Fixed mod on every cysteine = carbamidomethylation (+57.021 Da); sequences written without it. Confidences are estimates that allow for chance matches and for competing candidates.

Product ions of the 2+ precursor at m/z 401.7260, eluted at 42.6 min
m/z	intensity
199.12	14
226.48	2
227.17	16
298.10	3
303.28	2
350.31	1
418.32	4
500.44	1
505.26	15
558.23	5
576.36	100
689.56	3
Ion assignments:
303.28,y3
418.32,y4
505.26,y5
576.36,y6
689.56,y7
227.17,b2
298.10,b3
500.44,b5
558.23,y6-H2O
199.12,a2
Interpretation: LLASDAGR (confident, 99%)
Formula: C33H59N11O12; Monoisotopic mass: 801.4345 Da; Precursor error: +3.7 ppm; Intensity explained: 98%; Backbone bonds with an ion: 5 of 7; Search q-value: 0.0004; Protein's organism: Bos taurus; Neutral mass: 801.437 Da; Order taken from the database: A6-R8

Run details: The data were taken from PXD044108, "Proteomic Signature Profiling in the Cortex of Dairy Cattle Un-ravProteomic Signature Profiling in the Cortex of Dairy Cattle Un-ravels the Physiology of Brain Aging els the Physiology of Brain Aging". The material is from Bos taurus. Sample conditions: material: brain cortex; health: healthy; treatment: aged (16-24 years). Protein digestion was performed with trypsin. Recorded with CID fragmentation (instrument: LTQ Orbitrap). Fragment tolerance: 0.5 m/z.